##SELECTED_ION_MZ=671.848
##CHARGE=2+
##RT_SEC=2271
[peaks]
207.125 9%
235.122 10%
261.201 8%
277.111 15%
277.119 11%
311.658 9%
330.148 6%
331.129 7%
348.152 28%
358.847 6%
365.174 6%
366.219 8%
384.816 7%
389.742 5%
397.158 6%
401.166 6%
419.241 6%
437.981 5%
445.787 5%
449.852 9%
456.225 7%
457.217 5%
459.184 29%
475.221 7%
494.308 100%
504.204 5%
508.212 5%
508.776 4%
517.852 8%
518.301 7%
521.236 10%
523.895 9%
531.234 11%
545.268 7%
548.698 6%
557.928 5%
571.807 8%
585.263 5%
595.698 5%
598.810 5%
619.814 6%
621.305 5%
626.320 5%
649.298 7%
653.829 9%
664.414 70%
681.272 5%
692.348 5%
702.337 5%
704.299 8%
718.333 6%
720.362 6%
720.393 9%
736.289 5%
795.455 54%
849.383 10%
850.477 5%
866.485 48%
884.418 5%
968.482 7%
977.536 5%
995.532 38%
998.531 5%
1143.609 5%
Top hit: EAFEAMGLPHLK
Confidence: confident
PTMs: none | Monoisotopic mass: 1341.6751 Da | Backbone bonds with an ion: 7 of 11 | Source protein: Exodeoxyribonuclease III (CCNA_03821, A0A0H3CG43) | Position in protein: 47-58 | Organism: Caulobacter vibrioides | Observed mass: 1341.681 Da | Residues whose order the peaks leave open: E1-A2, P9-K12
Matched peaks: 494.308 = y4 | 664.414 = y6 +GL | 795.455 = y7 +M | 866.485 = y8 +A | 995.532 = y9 +E | 571.807 = y10²⁺ +F | 348.152 = b3 +EAF | 736.289 = b7 | 849.383 = b8 +L | 977.536 = y9-H2O | 598.810 = y11-NH3²⁺ | 330.148 = b3-H2O | 459.184 = b4-H2O | 277.119 = int. FE

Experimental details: Organism: Caulobacter vibrioides NA1000. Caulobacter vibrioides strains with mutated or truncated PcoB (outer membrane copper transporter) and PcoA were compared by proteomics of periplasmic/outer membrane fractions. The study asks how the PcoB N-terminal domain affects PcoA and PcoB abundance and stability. The peptides come from proteins digested with trypsin. The mass spectrometer was timsTOF Pro.